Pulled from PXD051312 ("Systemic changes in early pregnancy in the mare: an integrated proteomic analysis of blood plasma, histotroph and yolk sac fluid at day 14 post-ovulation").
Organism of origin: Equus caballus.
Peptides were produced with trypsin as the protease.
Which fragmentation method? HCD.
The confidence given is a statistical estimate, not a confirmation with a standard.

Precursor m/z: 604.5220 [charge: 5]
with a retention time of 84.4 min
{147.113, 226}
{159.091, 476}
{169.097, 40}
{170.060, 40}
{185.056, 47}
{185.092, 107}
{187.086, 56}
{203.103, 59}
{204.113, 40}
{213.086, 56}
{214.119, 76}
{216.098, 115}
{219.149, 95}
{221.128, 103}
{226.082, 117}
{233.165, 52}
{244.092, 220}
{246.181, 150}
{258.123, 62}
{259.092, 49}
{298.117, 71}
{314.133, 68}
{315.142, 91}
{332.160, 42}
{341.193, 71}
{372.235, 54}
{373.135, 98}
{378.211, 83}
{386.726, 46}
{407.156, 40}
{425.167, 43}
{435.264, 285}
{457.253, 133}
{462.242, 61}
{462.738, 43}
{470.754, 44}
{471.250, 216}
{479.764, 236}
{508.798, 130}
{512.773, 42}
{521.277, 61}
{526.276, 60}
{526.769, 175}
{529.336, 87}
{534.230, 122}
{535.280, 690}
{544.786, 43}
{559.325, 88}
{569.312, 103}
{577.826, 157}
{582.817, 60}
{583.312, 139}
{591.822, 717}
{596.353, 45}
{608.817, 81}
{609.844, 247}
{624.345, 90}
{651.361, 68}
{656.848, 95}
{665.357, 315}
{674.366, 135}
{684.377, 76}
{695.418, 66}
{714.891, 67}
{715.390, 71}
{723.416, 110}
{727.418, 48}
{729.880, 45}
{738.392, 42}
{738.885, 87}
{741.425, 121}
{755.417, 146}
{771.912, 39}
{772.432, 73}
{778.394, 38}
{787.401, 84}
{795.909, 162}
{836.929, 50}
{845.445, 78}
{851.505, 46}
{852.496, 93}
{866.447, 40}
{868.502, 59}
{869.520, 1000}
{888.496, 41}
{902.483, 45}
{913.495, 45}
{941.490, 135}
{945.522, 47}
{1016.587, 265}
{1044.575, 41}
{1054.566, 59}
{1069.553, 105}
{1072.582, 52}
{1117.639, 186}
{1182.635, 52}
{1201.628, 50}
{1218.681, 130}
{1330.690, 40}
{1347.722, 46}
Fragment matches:
  869.520 y8
  591.822 b10^2
  535.280 b9^2
  159.091 Imm-W
  665.357 b11^2
  435.264 y8^2
  1016.587 y9
  609.844 y11^2
  147.113 y1
  244.092 internal NE
  471.250 b8^2
  1117.639 y10
  526.769 b9-17^2
  795.909 y14^2
  246.181 y2
  755.417 b7
  583.312 b10-17^2
  941.490 b8
  674.366 y12^2
  508.798 y9^2
  1218.681 y11
  226.082 internal NE-18
  216.098 internal SQ
  185.092 internal PS
  1069.553 b9
  373.135 internal NEE
  656.848 b11-17^2
  852.496 y8-17
  624.345 internal PSRPSV
  559.325 y10^2
  529.336 y5
  738.885 y13^2
  787.401 y14-17^2
  378.211 b7^2
  845.445 y15^2
  214.119 internal VN
  684.377 b6
  341.193 internal SRP
  715.390 b12^2 13C
  714.891 b12^2
  258.123 internal AW
  462.242 b8-18^2
  582.817 b10-18^2
  526.276 b9-18^2
  203.103 internal TT
  372.235 b3
  1182.635 b10
  836.929 y15-17^2
  259.092 internal EE
  727.418 a7
  1347.722 y12
  851.505 y8-18
  913.495 a8
  729.880 y13-18^2
  462.738 b8-17^2
  738.392 b7-17
  332.160 internal FPS
  1330.690 y12-17
  771.912 b13^2
Likeliest peptide: KSRPSQAWQLFVNEETTFPSRPSVVK [confident]
Chemical formula: C136H212N38O40; Calculated mass: 3017.5723 Da; Error: +0.4 ppm; Intensity explained: 75%; Cleavages seen: 17 of 25; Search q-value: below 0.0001; Protein match: Polymeric immunoglobulin receptor (PIGR, A0A9L0T780); Residues: 434-459; Neutral mass: 3017.574 Da; Stretches of unproven order: K1-R3, P4-Q6, P19-R21, P22-V24